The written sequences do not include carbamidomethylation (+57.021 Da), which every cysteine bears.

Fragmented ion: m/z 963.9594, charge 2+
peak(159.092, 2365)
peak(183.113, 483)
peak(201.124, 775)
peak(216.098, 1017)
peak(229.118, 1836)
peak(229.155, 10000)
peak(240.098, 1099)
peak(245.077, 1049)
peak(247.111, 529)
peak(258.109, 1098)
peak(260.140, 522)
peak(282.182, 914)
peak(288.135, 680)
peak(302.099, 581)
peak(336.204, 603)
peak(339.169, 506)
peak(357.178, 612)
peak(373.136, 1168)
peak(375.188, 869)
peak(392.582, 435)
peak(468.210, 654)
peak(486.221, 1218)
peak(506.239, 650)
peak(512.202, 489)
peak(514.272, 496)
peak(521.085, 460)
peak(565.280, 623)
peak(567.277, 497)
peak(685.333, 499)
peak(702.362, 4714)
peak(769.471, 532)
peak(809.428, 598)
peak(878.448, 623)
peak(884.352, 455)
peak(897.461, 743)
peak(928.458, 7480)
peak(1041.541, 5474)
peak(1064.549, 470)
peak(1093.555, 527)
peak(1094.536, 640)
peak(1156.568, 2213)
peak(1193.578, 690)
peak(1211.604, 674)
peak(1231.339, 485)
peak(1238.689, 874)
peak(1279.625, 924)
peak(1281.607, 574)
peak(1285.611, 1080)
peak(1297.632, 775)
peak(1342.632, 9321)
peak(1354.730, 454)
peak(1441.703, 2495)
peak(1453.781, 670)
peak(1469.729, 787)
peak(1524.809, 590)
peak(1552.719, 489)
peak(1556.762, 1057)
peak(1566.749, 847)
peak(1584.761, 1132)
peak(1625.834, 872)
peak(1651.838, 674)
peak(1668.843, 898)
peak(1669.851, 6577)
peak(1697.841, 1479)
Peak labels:
m/z 506.239: y4
m/z 702.362: y6 +PV
m/z 928.458: y8 +PE
m/z 1041.541: y9 +L
m/z 1156.568: y10 +D
m/z 1285.611: y11 +E
m/z 1342.632: y12 +G
m/z 1441.703: y13 +V
m/z 229.118: b2 +LD
m/z 486.221: b4 +EQ
m/z 685.333: y6-NH3
m/z 1552.719: y14-NH3
m/z 468.210: b4-H2O
m/z 567.277: b5-H2O
m/z 201.124: a2
m/z 240.098: internal EQ-H2O
m/z 245.077: internal DE
m/z 258.109: internal EQ
m/z 302.099: internal GED
m/z 339.169: internal EQV-H2O
m/z 357.178: internal EQV
m/z 373.136: internal DEQ
Likeliest peptide: LDEQVGEDLPEPVRAEM [probable, 95%]
Calculated mass: 1925.9041 Da
Explained intensity: 50%
Backbone bonds with an ion: 9 of 16
Protein: Phosphoenolpyruvate carboxykinase [GTP] (pck-2, O02286)
Organism: Caenorhabditis elegans
Precursor neutral mass: 1925.904 Da
Specificity: one end was not made by the enzyme

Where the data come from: organism=Caenorhabditis elegans. Sample details: strain: syp-4::ha(ie29); gfp::cosa-1(meIs8); genotype: HA-tagged SYP-4, GFP-tagged COSA-1; material: meiotic nuclei from germline; time: young adult (48 hours after L1); medium: peptone-enriched nematode growth medium with E. coli OP50; treatment: bait: anti-HA antibody (SYP-4::HA); extract: anti-HA immunoprecipitation, in-gel digestion. Protein cleavage by chymotrypsin.